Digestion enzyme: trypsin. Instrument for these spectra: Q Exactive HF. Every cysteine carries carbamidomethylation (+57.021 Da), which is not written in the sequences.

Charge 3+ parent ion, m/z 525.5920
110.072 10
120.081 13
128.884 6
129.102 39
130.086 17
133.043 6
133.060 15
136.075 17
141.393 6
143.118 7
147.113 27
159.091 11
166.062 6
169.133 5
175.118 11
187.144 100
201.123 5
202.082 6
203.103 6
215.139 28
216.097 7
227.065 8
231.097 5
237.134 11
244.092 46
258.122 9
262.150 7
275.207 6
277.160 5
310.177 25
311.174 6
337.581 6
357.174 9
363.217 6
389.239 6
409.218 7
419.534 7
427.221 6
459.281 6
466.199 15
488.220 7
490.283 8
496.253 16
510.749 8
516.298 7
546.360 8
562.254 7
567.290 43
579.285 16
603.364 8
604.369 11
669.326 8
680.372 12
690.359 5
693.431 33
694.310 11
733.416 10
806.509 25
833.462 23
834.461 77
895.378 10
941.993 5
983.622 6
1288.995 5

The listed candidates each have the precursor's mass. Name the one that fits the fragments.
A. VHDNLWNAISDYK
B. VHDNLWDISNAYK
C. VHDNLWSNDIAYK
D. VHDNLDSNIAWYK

Result: D, VHDNLDSNIAWYK.

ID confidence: almost certain, 99%
Explained peaks: {"y(1)": 147.11, "y(2)": 310.18, "y(3)": 496.25, "y(4)": 567.29, "y(5)": 680.37, "b(2)": 237.13, "b(4)": 466.20, "b(5)": 579.29, "b(6)": 694.31, "b(8)": 895.38, "y(1)-H2O": 129.10, "y(1)-NH3": 130.09, "b(5)-NH3": 562.25, "immonium H": 110.07, "immonium Y": 136.08, "immonium W": 159.09}
Looks chimeric with: TLTELTLEK [z=2] - b(2) 215.14, y(3) 389.24, y(4) 490.28, y(5) 603.36, y(7) 833.46